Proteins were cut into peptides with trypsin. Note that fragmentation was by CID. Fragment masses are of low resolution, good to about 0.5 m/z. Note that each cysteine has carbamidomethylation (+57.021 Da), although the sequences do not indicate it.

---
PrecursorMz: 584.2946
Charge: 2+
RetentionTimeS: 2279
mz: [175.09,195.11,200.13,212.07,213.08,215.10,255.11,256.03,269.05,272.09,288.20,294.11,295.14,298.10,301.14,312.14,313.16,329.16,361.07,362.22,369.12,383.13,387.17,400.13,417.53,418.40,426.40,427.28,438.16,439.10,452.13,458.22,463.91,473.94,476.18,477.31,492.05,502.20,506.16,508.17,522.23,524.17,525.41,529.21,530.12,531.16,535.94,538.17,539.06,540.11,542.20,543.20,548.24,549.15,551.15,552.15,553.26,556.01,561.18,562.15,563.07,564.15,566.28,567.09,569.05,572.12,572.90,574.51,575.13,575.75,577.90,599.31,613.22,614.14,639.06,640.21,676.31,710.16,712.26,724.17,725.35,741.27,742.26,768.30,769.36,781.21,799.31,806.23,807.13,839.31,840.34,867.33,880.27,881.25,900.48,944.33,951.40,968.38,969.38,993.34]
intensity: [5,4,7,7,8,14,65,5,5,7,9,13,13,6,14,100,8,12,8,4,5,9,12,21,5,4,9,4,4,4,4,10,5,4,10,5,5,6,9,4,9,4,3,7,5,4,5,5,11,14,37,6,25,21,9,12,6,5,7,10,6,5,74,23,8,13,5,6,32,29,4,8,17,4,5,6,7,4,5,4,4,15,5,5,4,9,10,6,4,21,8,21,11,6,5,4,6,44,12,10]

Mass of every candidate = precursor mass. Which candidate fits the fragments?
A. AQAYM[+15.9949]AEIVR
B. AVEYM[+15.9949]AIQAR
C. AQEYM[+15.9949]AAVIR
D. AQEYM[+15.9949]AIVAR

The answer is C. Ion matches (b and y): 8 for A, 3 for B, 17 for C and 13 for D.

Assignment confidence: 99%
Peak labels:
| m/z | ion |
|---|---|
| 175.09 | y1 |
| 200.13 | b2 |
| 288.20 | y2 |
| 301.14 | a3 |
| 312.14 | b3-NH3 |
| 329.16 | b3 |
| 387.17 | y3 |
| 458.22 | y4 |
| 492.05 | b4 |
| 529.21 | y5 |
| 575.13 | precursor-H2O^2 |
| 639.06 | b5 |
| 676.31 | y6 |
| 710.16 | b6 |
| 781.21 | b7 |
| 839.31 | y7 |
| 840.34 | y7 isotope |
| 880.27 | b8 |
| 881.25 | b8 isotope |
| 951.40 | y8-NH3 |
| 968.38 | y8 |
| 969.38 | y8 isotope |
| 993.34 | b9 |